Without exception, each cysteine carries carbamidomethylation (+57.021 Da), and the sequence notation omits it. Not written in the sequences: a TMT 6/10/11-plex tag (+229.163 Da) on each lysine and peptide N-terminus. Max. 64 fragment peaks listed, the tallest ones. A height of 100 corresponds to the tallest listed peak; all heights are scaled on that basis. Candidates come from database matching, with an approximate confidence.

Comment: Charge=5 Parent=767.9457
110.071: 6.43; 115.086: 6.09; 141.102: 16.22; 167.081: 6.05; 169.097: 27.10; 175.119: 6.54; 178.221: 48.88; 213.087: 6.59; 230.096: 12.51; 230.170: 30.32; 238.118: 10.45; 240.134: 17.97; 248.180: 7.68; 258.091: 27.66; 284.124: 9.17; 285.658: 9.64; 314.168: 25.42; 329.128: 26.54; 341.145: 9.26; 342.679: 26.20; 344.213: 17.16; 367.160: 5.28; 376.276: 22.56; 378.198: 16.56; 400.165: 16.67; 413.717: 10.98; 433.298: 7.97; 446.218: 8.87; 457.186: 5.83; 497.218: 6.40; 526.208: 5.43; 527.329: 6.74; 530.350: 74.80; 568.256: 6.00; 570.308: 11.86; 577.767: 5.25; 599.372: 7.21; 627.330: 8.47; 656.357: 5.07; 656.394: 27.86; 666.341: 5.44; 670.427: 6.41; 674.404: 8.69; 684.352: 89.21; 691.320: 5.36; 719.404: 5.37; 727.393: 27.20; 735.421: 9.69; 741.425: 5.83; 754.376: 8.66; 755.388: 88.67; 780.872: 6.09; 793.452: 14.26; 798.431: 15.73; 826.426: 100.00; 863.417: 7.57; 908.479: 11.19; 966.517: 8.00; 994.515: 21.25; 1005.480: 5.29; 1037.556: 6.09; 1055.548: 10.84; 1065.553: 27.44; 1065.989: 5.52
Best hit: GGPEGGAAPAAPCAAGSGPADTEM(ox)EEVFDHGS(ph)PGK (confidence 99%)
Modifications: oxidation on M24 and phosphorylation on S32
Molecular formula: C152[13C]8H246N41[15N]2O60PS2
Error: +0.3 ppm
Share of listed intensity explained: 76%
From protein: SWI/SNF-related matrix-associated actin-dependent regulator of chromatin subfamily A member 5 (Smarca5, Q91ZW3)
Location: 34-68
Organism: Mus musculus
Observed mass: 3834.692 Da
Stretches of unproven order: G1-G2, P3-E4, P9-A10, P12-E25, E26-D29, G31-S32
Matched peaks:
| m/z | ion |
|---|---|
| 376.276 | y1+ +K |
| 433.298 | y2+ +G |
| 530.350 | y3+ +P |
| 754.376 | y5+ +GS(ph) |
| 446.218 | y6++ +H |
| 691.320 | y10++ |
| 344.213 | b2+ +GG |
| 570.308 | b4+ +PE |
| 627.330 | b5+ +G |
| 684.352 | b6+ +G |
| 755.388 | b7+ +A |
| 826.426 | b8+ +A |
| 994.515 | b10+ +PA |
| 1065.553 | b11+ +A |
| 599.372 | y4-H3PO4+ |
| 656.394 | y5-H3PO4+ |
| 793.452 | y6-H3PO4+ |
| 908.479 | y7-H3PO4+ |
| 1055.548 | y8-H3PO4+ |
| 568.256 | y8-H2O++ |
| 666.341 | b6-H2O+ |
| 656.357 | a6+ |
| 727.393 | a7+ |
| 798.431 | a8+ |
| 966.517 | a10+ |
| 1037.556 | a11+ |
| 141.102 | int(AP-CO) |
| 169.097 | int(AP) |
| 230.096 | int(PC-CO) |
| 240.134 | int(AAP) |
| 258.091 | int(PC) |
| 284.124 | int(GPE) |
| 329.128 | int(APC) |
| 341.145 | int(GPEG) |
| 400.165 | int(FDH) |
| 457.186 | int(FDHG) |
| 497.218 | int(PAAPC) |
| 110.071 | immonium H |
| 230.170 | whole tag |

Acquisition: Origin (species): Mus musculus. The enzyme used for digestion was trypsin. Instrument: Orbitrap Fusion Lumos, HCD.